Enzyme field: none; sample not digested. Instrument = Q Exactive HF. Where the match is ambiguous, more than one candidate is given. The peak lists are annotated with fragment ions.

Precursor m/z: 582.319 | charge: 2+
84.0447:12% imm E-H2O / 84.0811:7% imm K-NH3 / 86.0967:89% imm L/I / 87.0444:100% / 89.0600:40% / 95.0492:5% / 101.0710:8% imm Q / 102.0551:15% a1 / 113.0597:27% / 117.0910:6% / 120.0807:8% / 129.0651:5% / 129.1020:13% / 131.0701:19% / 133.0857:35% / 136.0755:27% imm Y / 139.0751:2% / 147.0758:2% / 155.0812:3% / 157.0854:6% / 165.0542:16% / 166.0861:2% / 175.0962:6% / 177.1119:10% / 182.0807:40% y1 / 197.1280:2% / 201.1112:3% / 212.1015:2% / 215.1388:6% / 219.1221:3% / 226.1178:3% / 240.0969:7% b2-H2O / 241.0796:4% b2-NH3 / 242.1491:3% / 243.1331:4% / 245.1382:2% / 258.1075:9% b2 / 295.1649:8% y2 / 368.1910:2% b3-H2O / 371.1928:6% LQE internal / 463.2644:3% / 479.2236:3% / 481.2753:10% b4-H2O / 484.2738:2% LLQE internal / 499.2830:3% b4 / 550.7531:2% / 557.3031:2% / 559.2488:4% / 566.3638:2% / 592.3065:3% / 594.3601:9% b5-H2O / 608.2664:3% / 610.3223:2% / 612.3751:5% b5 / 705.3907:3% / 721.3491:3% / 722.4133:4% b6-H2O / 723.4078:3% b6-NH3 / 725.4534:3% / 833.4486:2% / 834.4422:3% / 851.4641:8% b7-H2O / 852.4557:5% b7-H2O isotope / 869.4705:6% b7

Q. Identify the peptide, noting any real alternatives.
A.
- EQKLLQELY (99%)

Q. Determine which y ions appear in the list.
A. y1 and y2.